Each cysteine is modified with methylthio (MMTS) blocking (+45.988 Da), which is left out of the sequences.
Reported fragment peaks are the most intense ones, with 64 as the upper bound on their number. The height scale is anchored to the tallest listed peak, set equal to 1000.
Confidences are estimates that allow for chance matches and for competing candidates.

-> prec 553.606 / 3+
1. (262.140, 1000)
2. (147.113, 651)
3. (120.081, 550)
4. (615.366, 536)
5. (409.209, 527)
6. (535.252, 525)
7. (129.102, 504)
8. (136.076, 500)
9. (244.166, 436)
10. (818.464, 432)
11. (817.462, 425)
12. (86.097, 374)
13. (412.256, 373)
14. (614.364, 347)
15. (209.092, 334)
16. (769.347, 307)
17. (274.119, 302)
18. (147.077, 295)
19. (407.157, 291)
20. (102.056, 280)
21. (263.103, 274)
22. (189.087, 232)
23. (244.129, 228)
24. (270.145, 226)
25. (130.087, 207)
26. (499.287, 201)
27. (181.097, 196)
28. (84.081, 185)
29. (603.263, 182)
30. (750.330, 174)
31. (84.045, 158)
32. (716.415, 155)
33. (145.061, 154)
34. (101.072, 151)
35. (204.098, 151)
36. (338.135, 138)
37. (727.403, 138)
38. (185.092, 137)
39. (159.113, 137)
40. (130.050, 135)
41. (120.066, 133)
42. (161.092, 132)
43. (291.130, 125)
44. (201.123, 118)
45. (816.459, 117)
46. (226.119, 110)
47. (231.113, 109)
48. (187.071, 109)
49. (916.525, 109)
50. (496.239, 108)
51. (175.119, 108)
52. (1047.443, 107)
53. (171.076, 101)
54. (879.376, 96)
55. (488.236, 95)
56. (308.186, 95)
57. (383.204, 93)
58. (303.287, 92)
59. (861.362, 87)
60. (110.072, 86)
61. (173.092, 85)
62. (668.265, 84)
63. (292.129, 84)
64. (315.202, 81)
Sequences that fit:
1. RPEPSSDYDLSPPAK 99%
PTMs: none
Elemental formula: C72H111N19O26
Monoisotopic mass: 1657.7948 Da
Protein's organism: Mus musculus
Residues whose order the peaks leave open: R1-E3, P4-D7, P13-A14
Marked peaks:
* 147.113 = y1
* 315.202 = y3
* 412.256 = y4
* 499.287 = y5
* 727.403 = y7
* 383.204 = b3
* 769.347 = b7
* 1047.443 = b9
* 129.102 = y1-H2O
* 130.087 = y1-NH3
* 201.123 = y2-NH3
* 84.045 = immonium E-H2O
* 84.081 = immonium K-NH3
* 86.097 = immonium L/I
* 102.056 = immonium E
* 136.076 = immonium Y

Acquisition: Sampled organism(s): Mus musculus. Recorded for this sample: strain: TSGFP trophoblast stem cell line; material: trophoblast stem cells; genotype: Tbl1x-3xFlag overexpression; treatment: PD0325901; dose: 3 µM; extract: anti-FLAG co-immunoprecipitation of nuclear extract, on-bead digest; method: Q Exactive HF. The digest was prepared with trypsin. Precursor fragmentation: HCD.